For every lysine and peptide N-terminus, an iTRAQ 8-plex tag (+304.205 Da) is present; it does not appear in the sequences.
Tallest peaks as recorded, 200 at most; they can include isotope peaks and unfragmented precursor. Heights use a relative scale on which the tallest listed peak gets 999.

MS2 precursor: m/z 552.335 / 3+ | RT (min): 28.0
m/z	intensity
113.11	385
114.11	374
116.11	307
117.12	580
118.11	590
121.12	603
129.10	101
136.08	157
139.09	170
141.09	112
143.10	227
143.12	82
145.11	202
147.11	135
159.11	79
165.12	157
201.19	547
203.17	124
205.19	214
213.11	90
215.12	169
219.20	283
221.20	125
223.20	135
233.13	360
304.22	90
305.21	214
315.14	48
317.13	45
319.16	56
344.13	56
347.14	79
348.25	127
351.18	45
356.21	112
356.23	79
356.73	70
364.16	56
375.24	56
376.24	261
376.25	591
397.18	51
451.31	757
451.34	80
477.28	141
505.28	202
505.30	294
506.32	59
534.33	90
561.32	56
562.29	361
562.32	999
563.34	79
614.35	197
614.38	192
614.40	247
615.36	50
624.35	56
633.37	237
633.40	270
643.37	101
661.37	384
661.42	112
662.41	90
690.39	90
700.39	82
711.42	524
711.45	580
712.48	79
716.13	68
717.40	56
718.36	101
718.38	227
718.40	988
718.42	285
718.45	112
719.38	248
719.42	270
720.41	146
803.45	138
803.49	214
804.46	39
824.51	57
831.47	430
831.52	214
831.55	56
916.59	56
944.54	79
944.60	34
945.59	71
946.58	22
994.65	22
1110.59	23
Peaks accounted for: 451.31 = y1, 614.38 = y2, 711.45 = y3, 356.21 = y3 2+, 824.51 = y4, 994.65 = y6, 376.25 = b1, 505.30 = b2, 562.32 = b3, 661.37 = b4, 718.40 = b5, 831.47 = b6, 944.60 = b7, 643.37 = b4-H2O, 700.39 = b5-H2O, 348.25 = a1, 477.28 = a2, 534.33 = a3, 803.49 = a6, 136.08 = imm Y, 305.21 = whole tag, 113.11 = reporter ion, 114.11 = reporter ion, 116.11 = reporter ion, 117.12 = reporter ion, 118.11 = reporter ion, 121.12 = reporter ion
Proposed sequence: AEGVGILPYK
Assignment confidence: 99%
PTMs: only the fixed ones; Calculated monoisotopic mass: 1653.9915 Da; Intensity explained: 50%; Cleavages seen: 9 of 9; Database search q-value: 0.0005; Residues the ladder does not order: none

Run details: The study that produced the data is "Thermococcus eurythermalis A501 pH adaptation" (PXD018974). Organism of origin: Thermococcus eurythermalis. Conditions of this sample: strain: A501; material: cells; medium: Thermococcales rich medium; time: mid-exponential phase; mixed conditions: pH 4, pH 7 (control), pH 9; genome: CP008887-CP008888. Digestion of the proteins employed trypsin. For these measurements the instrument was TripleTOF 5600.